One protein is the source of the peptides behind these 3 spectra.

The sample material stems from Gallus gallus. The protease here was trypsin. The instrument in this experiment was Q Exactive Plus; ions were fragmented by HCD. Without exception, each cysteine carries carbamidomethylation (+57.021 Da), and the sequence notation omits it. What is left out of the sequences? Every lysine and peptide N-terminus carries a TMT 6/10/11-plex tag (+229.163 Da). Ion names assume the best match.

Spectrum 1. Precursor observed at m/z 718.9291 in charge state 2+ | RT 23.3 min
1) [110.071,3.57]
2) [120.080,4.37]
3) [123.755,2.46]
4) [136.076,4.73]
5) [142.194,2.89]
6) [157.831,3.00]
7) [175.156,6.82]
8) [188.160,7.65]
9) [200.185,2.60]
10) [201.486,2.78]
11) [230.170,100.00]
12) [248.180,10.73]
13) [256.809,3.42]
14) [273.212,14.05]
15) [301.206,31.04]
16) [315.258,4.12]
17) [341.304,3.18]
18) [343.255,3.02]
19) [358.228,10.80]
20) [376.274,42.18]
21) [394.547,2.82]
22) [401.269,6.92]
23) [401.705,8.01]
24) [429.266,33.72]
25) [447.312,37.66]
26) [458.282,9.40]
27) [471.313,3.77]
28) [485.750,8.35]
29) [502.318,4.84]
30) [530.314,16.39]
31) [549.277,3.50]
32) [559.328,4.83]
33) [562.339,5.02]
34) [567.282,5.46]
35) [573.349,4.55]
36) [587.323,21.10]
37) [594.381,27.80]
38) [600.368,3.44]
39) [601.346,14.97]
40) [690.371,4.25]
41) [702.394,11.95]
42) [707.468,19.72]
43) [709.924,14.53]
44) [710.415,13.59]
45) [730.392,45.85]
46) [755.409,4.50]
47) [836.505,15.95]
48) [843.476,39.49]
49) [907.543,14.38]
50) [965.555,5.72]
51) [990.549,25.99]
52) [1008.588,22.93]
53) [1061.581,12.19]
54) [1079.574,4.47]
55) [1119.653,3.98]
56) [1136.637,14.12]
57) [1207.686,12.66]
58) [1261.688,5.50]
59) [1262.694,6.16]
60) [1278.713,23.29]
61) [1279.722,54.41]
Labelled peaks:
  376.274 y1 +K
  447.312 y2 +A
  594.381 y3 +F
  707.468 y4 +L
  836.505 y5 +E
  907.543 y6 +A
  1008.588 y7 +T
  1136.637 y8 +Q
  301.206 b1 +A
  429.266 b2 +Q
  530.314 b3 +T
  601.346 b4 +A
  730.392 b5 +E
  843.476 b6 +L
  990.549 b7 +F
  1061.581 b8 +A
  273.212 a1
  401.269 a2
  502.318 a3
  702.394 a5
  709.924 parent-H2O 2+
  710.415 parent-NH3 2+
  120.080 imm F
  230.170 cleaved tag
Top candidate: AQTAELFAK - near certain

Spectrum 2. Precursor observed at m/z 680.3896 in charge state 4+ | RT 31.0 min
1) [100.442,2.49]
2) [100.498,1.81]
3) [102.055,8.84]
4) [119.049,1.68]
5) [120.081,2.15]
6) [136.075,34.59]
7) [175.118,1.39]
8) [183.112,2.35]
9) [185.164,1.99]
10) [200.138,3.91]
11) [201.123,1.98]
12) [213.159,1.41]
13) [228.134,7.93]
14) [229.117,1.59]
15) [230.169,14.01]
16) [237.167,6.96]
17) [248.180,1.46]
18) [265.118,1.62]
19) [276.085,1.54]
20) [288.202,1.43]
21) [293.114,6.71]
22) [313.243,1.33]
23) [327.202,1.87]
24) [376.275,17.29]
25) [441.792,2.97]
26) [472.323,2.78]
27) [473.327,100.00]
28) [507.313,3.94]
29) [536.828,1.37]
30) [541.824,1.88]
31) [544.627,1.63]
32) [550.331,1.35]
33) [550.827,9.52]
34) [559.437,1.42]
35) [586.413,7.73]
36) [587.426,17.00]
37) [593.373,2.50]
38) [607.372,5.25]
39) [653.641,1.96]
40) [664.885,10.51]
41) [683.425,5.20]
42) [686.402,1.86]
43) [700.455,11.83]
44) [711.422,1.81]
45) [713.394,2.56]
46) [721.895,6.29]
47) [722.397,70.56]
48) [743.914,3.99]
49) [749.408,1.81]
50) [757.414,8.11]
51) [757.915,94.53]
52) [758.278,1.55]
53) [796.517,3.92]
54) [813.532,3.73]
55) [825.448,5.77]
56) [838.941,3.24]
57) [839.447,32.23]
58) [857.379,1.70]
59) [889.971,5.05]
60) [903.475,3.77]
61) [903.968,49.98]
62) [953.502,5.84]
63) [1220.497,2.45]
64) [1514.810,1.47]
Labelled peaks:
  376.275 y1 +K
  473.327 y2 +P
  237.167 y2 2+
  586.413 y3 +L
  700.455 y4 +N
  813.532 y5 +L
  587.426 b1 +K
  441.792 b4 2+ +PPT
  507.313 b5 2+ +M
  550.827 b6 2+ +S
  607.372 b7 2+ +I
  664.885 b8 2+ +D
  722.397 b9 2+ +D
  757.915 b10 2+ +A
  839.447 b11 2+ +Y
  903.968 b12 2+ +E
  953.502 b13 2+ +V
  683.425 y4-NH3
  796.517 y5-NH3
  541.824 b6-H2O 2+
  713.394 b9-H2O 2+
  749.408 b10-NH3 2+
  559.437 a1
  183.112 int SI-H2O
  185.164 int VL-CO
  200.138 int LN-CO
  201.123 int SI
  213.159 int VL
  228.134 int LN
  229.117 int ID
  265.118 int YE-CO
  293.114 int YE
  327.202 int VLN
  102.055 imm E
  136.075 imm Y
  230.169 cleaved tag
Top candidate: KPPTMSIDDAYEVLNLPK - near certain

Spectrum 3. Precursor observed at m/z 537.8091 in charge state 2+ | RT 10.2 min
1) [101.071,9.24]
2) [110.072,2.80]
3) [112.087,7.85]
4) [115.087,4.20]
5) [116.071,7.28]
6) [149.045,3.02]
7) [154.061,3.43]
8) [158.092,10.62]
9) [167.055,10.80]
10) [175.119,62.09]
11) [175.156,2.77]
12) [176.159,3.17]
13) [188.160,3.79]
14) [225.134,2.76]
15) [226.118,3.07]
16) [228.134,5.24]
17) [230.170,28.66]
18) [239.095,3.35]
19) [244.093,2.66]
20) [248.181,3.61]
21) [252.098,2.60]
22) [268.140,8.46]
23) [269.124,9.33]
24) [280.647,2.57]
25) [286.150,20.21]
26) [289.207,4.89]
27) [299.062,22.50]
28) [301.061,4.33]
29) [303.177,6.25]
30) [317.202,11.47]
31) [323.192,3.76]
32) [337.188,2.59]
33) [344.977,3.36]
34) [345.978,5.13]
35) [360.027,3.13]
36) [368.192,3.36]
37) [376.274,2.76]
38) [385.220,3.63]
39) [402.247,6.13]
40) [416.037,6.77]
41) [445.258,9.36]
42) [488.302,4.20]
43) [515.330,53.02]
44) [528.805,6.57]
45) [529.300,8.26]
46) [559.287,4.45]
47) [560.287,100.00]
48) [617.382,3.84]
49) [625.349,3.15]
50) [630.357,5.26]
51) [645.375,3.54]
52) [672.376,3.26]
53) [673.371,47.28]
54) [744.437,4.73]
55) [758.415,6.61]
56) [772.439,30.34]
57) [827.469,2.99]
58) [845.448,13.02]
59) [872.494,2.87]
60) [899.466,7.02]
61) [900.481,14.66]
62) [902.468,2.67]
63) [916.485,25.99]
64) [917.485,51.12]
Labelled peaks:
  175.119 y1 +R
  303.177 y2 +Q
  402.247 y3 +V
  515.330 y4 +I
  630.357 y5 +D
  758.415 y6 +Q
  317.202 b1 +S
  445.258 b2 +Q
  560.287 b3 +D
  673.371 b4 +I
  772.439 b5 +V
  158.092 y1-NH3
  286.150 y2-NH3
  385.220 y3-NH3
  289.207 a1
  645.375 a4
  528.805 parent-H2O 2+
  529.300 parent-NH3 2+
  228.134 int VQ
  244.093 int QD
  101.071 imm Q
  112.087 imm R-NH3
  230.170 cleaved tag
Top candidate: SQDIVQR - near certain

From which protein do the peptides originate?
DnaJ heat shock protein family (Hsp40) member C13 (DNAJC13, A0A8V0ZEQ5).